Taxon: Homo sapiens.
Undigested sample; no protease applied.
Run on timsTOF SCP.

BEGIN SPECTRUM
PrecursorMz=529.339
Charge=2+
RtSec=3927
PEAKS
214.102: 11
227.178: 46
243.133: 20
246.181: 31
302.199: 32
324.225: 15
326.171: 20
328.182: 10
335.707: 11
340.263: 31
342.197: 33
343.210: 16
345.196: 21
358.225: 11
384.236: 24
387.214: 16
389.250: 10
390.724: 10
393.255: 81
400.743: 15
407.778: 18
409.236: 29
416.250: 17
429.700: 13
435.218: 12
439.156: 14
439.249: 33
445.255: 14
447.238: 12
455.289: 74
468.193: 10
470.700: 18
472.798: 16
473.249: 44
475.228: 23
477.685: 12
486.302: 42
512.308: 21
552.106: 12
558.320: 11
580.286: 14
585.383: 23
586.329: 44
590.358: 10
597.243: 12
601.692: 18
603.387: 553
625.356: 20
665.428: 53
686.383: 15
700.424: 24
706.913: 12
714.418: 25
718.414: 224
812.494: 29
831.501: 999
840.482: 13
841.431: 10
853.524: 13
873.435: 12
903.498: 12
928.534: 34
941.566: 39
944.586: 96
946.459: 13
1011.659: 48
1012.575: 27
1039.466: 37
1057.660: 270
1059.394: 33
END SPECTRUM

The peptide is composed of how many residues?
It contains 9 residues.

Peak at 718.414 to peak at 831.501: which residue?
For a gap of 113.087, the match is leucine or isoleucine (L/I), with residue mass 113.084.

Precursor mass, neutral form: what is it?
A neutral mass of 1056.663 Da follows from (m/z − 1.00728) × 2.

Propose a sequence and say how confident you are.
LILDPIFKV [confident]

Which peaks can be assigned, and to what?
| m/z | ion |
|---|---|
| 246.181 | y2 +KV |
| 393.255 | y3 +F |
| 603.387 | y5 +PI |
| 302.199 | y5(2+) |
| 718.414 | y6 +D |
| 831.501 | y7 +L |
| 416.250 | y7(2+) |
| 944.586 | y8 +I |
| 472.798 | y8(2+) |
| 227.178 | b2 +LI |
| 340.263 | b3 +L |
| 455.289 | b4 +D |
| 665.428 | b6 +PI |
| 812.494 | b7 +F |
| 1057.660 | parent |
| 326.171 | LDP internal |
| 473.249 | DPIF internal |

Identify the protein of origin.
Elongation factor 2 (EEF2, P13639), residues 292 to 300.

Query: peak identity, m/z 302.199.
Ion: y5(2+). m/z: 302.199. Corresponds to the last 5 residues (PIFKV), charge 2+.